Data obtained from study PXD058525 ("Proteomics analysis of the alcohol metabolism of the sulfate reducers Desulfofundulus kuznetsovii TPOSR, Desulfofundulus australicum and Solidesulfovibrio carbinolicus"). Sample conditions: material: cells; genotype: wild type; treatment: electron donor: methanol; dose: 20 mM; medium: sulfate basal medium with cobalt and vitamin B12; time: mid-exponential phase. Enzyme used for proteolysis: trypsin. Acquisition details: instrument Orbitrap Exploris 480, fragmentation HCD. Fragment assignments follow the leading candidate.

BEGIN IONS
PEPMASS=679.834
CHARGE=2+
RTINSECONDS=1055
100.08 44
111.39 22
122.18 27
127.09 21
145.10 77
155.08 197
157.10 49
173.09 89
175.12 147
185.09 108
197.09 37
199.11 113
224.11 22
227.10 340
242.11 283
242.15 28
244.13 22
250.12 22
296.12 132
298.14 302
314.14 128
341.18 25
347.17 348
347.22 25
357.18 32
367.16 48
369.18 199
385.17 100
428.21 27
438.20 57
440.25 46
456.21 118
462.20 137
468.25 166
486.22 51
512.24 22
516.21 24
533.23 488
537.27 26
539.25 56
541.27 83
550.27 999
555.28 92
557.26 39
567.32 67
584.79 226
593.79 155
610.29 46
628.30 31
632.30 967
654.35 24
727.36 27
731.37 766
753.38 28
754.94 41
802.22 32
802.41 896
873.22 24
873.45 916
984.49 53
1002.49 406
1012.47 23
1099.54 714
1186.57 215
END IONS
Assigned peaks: 175.12 y1, 347.17 y3, 462.20 y4, 533.23 y5, 632.30 y6, 731.37 y7, 802.41 y8, 873.45 y9, 1002.49 y10, 1099.54 y11, 550.27 y11 2+, 1186.57 y12, 593.79 y12 2+, 173.09 b2, 357.18 b4, 486.22 b5, 557.26 b6, 628.30 b7, 727.36 b8, 984.49 y10-H2O, 541.27 y11-H2O 2+, 584.79 y12-H2O 2+, 155.08 b2-H2O, 242.11 b3-H2O, 539.25 b6-H2O, 610.29 b7-H2O, 145.10 a2, 157.10 internal-SP-CO, 185.09 internal-SP, 199.11 internal-PE-CO, 227.10 internal-PE, 296.12 internal-SPE-H2O, 298.14 internal-PEA, 314.14 internal-SPE, 369.18 internal-PEAA, 385.17 internal-SPEA, 468.25 internal-PEAAV, 567.32 internal-PEAAVV
Interpretation: ATSPEAAVVADGDR
Assignment confidence: confident, 99%
Calculated monoisotopic mass: 1357.6474 Da | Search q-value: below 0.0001 | From protein: Thiamine S protein (C3Y92_00785, A0A4P6HFC4) | Position in protein: 59-72